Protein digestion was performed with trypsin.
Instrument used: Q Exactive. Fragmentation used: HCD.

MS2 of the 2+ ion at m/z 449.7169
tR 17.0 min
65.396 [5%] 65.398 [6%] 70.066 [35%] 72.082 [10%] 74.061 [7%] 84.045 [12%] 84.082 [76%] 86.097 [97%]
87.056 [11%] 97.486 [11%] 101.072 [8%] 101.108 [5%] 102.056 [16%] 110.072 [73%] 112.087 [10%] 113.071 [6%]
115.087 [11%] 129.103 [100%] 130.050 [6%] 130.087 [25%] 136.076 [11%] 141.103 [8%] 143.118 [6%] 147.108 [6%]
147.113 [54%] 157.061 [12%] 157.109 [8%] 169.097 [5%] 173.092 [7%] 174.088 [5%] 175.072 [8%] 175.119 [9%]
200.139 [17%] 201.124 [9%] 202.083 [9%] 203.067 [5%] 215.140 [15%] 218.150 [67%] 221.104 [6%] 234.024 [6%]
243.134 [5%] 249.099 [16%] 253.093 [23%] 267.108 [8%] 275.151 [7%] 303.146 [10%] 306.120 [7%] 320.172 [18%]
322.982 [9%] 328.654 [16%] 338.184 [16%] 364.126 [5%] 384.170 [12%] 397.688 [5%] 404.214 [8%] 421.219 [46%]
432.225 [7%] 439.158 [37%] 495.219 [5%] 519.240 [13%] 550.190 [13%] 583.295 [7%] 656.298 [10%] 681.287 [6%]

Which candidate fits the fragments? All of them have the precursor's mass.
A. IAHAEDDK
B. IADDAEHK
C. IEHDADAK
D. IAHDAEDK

C, which is IEHDADAK. The b and y ion matches total 1 for A, 1 for B, 9 for C and 1 for D.

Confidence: 0.99
Peaks accounted for: 147.113 -> y_1 +K, 218.150 -> y_2 +A, 404.214 -> y_4 +AD, 519.240 -> y_5 +D, 656.298 -> y_6 +H, 328.654 -> y_6++, 243.134 -> b_2 +IE, 495.219 -> b_4 +HD, 681.287 -> b_6 +AD, 129.103 -> y_1-H2O, 130.087 -> y_1-NH3, 200.139 -> y_2-H2O, 201.124 -> y_2-NH3, 384.170 -> y_7-H2O++, 215.140 -> a_2, 439.158 -> internal HDAD, 84.045 -> Imm-E-H2O, 84.082 -> Imm-K-NH3, 86.097 -> Imm-L/I, 101.108 -> Imm-K, 102.056 -> Imm-E, 110.072 -> Imm-H